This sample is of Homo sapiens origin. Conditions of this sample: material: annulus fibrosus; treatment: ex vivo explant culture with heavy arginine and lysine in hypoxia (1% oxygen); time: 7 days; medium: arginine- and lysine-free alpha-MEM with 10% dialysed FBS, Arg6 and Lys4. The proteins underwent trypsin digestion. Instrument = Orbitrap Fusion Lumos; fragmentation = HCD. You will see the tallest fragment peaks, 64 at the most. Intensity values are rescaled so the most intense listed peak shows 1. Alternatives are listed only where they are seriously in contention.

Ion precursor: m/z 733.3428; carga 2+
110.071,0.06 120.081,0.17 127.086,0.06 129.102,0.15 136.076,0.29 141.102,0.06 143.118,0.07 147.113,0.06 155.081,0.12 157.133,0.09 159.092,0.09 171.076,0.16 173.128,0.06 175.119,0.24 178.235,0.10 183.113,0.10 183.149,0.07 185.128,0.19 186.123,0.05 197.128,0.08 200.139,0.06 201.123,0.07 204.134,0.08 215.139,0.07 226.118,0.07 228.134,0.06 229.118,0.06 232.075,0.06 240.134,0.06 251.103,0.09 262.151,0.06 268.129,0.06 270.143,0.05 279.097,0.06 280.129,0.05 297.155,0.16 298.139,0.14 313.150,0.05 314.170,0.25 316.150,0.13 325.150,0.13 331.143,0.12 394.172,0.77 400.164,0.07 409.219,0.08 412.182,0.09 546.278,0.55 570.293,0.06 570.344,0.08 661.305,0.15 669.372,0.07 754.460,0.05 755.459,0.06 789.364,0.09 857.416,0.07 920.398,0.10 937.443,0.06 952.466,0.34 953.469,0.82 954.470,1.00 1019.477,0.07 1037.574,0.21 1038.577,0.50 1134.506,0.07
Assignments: no ion series assigned
Hits: no reliable match
Precursor neutral mass: 1464.671 Da